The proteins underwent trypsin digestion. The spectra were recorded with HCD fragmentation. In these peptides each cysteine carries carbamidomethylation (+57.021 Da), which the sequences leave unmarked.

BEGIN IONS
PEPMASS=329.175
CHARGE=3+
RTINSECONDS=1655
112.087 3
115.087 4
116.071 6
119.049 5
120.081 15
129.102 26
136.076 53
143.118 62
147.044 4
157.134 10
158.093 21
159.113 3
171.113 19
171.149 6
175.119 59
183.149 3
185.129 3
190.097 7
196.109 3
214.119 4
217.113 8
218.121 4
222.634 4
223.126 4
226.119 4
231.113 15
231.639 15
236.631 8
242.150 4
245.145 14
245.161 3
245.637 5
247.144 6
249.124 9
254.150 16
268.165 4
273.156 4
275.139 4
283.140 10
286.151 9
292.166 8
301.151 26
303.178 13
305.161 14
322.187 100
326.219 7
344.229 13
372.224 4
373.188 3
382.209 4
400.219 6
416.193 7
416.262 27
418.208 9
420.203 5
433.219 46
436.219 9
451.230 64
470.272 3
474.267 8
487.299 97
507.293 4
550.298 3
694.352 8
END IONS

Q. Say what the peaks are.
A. y2 (322.19) | y3 (451.23) | y1 (175.12) | Y immonium (136.08) | y3-18 (433.22) | y1-17 (158.09) | F immonium (120.08) | y2-17 (305.16) | b4-18 (418.21) | b4 (436.22) | y6 (694.35) | y3-18^2+ (217.11) | b2 (292.17) | y3^2+ (226.12) | b2-17 (275.14) | internal KGSV (372.22) | internal KGS (273.16) | R-17 immonium (112.09) | y4 (550.30)

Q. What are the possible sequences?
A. YKGSVEFR [0.99]

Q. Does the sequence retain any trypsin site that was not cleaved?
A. Yes, 1: after K2.

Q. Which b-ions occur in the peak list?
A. b2 and b4.

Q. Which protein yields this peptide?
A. Glyceraldehyde-3-phosphate dehydrogenase, testis-specific (GAPDHS, O14556), residues 127 to 134.